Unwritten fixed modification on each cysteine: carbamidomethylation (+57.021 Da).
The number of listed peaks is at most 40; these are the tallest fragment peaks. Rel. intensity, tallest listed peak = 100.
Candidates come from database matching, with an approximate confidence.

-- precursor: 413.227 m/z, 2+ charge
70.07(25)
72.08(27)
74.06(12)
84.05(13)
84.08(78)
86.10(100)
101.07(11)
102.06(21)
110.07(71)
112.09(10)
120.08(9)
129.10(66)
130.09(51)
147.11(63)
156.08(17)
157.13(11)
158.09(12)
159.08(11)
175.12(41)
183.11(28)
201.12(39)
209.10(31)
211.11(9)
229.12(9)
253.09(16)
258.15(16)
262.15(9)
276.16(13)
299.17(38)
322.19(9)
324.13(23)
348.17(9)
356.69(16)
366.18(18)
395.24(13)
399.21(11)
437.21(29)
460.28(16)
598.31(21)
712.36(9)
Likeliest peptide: LDHAIEK
Estimated confidence: 98%
Cleavages seen: 6 of 6 | Measured neutral mass: 824.439 Da
Peaks accounted for: 84.05 -> imm. E-H2O | 84.08 -> imm. K-NH3 | 86.10 -> imm. L/I | 102.06 -> imm. E | 110.07 -> imm. H | 129.10 -> y(1)-H2O | 130.09 -> y(1)-NH3 | 147.11 -> y(1) | 201.12 -> a(2) | 209.10 -> HA internal | 211.11 -> b(2)-H2O | 229.12 -> b(2) | 253.09 -> DH internal | 258.15 -> y(2)-H2O | 276.16 -> y(2) | 299.17 -> y(5)++ | 322.19 -> HAI internal | 324.13 -> DHA internal | 348.17 -> b(3)-H2O | 356.69 -> y(6)++ | 366.18 -> b(3) | 437.21 -> b(4) | 460.28 -> y(4) | 712.36 -> y(6)

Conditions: Organisms in this study: Caenorhabditis elegans and Homo sapiens. Cleaved with trypsin. Fragment spectra were generated by HCD and measured on Q Exactive HF.